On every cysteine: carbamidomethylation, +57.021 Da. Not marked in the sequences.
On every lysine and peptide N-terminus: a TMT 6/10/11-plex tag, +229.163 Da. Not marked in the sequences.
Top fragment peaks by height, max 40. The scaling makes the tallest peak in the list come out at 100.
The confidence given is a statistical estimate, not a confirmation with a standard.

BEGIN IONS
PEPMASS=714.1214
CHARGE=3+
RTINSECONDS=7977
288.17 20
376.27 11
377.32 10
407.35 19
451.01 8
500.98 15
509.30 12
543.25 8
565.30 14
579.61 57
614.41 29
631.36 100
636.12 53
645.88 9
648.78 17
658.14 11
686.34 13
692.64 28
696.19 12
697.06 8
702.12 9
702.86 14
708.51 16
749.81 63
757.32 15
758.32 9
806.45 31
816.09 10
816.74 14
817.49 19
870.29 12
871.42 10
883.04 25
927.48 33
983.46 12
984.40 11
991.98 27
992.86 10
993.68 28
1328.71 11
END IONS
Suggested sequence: KIISQEILNLIELR (confidence 99%)
Calculated mass: 2139.3397 Da
Mass error: +1.3 ppm
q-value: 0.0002
Protein: Interferon-inducible GTPase 1 (Iigp1, Q9QZ85)
Residues: 32-45
Taxon: Mus musculus
Matched peaks:
288.17  y2
407.35  b3²⁺
451.01  b4²⁺
579.61  b6²⁺
636.12  b7²⁺
692.64  b8²⁺
749.81  b9²⁺
757.32  y6
758.32  y6+i
806.45  b10²⁺
870.29  y7
927.48  b12²⁺
983.46  y8 or b13²⁺

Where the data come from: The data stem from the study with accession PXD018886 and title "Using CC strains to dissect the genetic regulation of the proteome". Organism(s): Mus musculus. Recorded for this sample: material: liver; strain: Collaborative Cross inbred strains (mixed); mixed: 10 Collaborative Cross mice of both sexes plus pooled reference channel. The peptides come from proteins digested with trypsin. Spectra were acquired by CID fragmentation; the instrument was Orbitrap Fusion Lumos. Fragment m/z values are accurate only to about 0.5.